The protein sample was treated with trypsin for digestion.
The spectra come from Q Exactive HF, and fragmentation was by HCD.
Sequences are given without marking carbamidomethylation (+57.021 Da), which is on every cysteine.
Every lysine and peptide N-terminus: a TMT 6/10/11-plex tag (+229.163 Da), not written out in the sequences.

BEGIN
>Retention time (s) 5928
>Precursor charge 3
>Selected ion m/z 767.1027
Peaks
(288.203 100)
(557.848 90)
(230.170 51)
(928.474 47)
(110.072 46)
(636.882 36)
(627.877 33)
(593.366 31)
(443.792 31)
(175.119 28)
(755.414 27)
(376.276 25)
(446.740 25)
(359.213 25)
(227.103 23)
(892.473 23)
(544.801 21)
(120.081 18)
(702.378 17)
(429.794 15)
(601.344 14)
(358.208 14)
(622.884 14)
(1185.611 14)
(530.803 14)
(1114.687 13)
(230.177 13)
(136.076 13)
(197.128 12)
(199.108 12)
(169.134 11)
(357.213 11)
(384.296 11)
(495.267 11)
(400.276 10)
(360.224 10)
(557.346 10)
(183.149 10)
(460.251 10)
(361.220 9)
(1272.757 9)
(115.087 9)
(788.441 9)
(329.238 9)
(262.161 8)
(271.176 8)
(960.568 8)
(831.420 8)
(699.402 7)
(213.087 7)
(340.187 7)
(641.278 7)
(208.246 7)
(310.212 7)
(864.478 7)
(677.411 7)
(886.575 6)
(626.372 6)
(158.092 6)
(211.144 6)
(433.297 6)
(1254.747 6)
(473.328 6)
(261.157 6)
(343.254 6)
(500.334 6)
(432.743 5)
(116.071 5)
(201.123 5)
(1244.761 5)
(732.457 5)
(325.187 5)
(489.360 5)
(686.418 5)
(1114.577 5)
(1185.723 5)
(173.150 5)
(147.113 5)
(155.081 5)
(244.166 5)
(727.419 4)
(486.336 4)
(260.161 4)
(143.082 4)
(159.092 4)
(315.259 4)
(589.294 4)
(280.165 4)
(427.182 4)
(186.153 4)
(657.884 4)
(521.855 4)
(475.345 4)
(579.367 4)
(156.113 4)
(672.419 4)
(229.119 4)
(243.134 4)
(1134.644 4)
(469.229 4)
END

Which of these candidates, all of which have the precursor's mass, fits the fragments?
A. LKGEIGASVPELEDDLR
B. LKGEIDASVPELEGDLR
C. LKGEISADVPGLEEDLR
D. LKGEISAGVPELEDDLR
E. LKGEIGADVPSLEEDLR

Choose B, LKGEIDASVPELEGDLR.

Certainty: 99%
Ion assignments:
- 288.203: y2
- 557.848: b6^2
- 230.170: tag ion
- 928.474: y8
- 636.882: b8^2
- 627.877: b8-18^2
- 593.366: b7^2
- 443.792: b4^2
- 175.119: y1
- 227.103: int. PE
- 702.378: y6
- 1185.611: y11
- 1114.687: b6
- 197.128: int. VP
- 199.108: int. PE-28
- 169.134: int. VP-28
- 460.251: y4
- 1272.757: b8
- 271.176: y2-17
- 831.420: y7
- 340.187: int. PEL
- 641.278: int. PELEGD
- 677.411: b9-18^2
- 886.575: b4
- 158.092: y1-17
- 1254.747: b8-18
- 343.254: b1
- 500.334: b5^2
- 201.123: int. ID-28
- 1244.761: a8
- 686.418: b9^2
- 1114.577: y10
- 1185.723: b7
- 315.259: a1
- 589.294: y5
- 229.119: int. ID
- 243.134: int. EI
- 469.229: int. PELE